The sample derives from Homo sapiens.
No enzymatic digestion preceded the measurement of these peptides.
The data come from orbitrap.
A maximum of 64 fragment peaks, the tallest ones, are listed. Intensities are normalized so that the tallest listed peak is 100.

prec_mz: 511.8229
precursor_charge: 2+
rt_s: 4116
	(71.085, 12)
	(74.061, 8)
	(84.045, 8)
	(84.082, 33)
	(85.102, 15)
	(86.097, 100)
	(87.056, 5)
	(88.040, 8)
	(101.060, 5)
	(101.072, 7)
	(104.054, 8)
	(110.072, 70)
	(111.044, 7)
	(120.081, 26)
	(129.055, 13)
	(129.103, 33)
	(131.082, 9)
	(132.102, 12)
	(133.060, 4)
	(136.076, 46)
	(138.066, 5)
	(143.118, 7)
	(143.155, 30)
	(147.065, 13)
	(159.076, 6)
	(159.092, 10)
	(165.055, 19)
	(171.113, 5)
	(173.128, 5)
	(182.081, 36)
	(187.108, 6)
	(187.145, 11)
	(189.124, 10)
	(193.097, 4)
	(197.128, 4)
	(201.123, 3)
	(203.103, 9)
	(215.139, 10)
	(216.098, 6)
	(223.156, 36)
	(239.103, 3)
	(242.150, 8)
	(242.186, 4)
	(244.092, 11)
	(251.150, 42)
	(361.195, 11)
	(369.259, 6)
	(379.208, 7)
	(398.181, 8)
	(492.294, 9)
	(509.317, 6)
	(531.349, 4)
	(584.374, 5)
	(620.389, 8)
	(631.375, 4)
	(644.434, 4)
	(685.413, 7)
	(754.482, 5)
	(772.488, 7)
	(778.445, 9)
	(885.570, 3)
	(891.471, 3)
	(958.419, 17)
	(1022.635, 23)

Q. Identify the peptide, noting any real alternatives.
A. HLQLKTLGL - almost certain, 99%

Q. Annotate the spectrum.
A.
y(1) 132.102
y(2) 189.124
y(5) 531.349
y(6) 644.434
y(7) 772.488
y(8) 885.570
b(2) 251.150
b(3) 379.208
b(4) 492.294
b(5) 620.389
y(2)-H2O 171.113
y(7)-H2O 754.482
b(3)-H2O 361.195
a(2) 223.156
parent 1022.635
T immonium 74.061
Q-NH3 immonium 84.045
K-NH3 immonium 84.082
L/I immonium 86.097
Q immonium 101.072
H immonium 110.072